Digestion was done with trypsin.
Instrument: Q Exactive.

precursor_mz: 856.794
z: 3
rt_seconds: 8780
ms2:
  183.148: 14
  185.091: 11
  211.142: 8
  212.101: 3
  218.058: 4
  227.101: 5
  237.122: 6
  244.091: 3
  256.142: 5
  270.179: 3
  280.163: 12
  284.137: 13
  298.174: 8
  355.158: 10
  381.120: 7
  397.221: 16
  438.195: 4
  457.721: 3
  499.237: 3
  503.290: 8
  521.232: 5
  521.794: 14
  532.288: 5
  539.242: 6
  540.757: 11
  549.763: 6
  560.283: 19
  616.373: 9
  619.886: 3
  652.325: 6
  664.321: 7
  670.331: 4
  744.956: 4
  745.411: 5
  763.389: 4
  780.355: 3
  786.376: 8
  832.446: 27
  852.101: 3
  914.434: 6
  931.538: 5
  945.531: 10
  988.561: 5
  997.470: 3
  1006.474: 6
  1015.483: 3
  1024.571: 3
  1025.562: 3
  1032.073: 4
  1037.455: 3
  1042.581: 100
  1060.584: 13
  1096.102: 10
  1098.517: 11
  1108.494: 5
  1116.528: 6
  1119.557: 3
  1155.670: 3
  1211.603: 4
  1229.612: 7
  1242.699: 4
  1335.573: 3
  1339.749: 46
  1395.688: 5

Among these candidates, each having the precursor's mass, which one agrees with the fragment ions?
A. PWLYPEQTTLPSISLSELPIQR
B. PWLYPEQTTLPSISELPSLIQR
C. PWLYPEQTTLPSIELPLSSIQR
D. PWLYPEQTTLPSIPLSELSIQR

D.

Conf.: near certain
Annotation:
mz,ion
183.148,LP-CO internal
185.091,PS internal
211.142,LP internal
227.101,PE internal
256.142,a2
280.163,LPS-H2O internal
284.137,b2
298.174,LPS internal
355.158,PEQ internal
397.221,b3
503.290,y4
521.794,y9++
532.288,a4
560.283,b4
616.373,y5
670.331,PEQTTL internal
745.411,y6
786.376,b6
832.446,y7
914.434,b7
945.531,y8
997.470,b8-H2O
1015.483,b8
1024.571,y9-H2O
1025.562,y9-NH3
1042.581,y9
1098.517,b9-H2O
1116.528,b9
1155.670,y10
1211.603,b10-H2O
1229.612,b10
1242.699,y11
1339.749,y12
1395.688,b12-H2O